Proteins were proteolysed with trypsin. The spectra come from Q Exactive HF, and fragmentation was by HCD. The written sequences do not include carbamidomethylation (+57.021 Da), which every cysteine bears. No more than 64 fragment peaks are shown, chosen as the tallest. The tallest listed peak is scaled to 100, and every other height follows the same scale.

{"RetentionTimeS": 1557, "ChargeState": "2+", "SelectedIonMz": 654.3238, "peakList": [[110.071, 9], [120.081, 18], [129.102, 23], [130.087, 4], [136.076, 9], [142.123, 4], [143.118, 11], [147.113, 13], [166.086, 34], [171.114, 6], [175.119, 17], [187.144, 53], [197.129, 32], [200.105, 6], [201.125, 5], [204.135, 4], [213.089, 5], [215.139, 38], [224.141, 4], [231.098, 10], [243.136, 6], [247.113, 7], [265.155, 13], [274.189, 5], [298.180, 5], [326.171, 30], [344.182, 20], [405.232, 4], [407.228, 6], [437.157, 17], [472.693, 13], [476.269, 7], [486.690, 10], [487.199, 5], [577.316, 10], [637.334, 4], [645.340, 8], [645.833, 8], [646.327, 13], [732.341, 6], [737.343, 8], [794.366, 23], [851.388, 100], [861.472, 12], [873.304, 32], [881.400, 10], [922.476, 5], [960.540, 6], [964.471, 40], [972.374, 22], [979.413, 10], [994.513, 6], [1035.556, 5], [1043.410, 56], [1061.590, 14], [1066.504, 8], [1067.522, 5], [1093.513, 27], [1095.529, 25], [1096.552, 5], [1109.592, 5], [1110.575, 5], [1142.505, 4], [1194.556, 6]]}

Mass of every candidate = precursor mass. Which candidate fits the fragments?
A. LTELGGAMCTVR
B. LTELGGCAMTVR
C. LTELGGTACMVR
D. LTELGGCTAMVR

D fits best. b and y ions matched: 10 for A, 11 for B, 11 for C and 13 for D.

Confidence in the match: near certain
Peak labels:
- y8, 851.388
- a2, 187.144
- y9, 964.471
- b2, 215.139
- b2-H2O, 197.129
- b3-H2O, 326.171
- y10, 1093.513
- y7, 794.366
- b3, 344.182
- y1, 175.119
- int LG-CO, 143.118
- y5, 577.316
- int TE, 231.098
- y6, 737.343
- y4, 476.269
- int LG, 171.114
- y11, 1194.556
- int EL, 243.136
- int TE-H2O, 213.089
- y2, 274.189
- y3, 405.232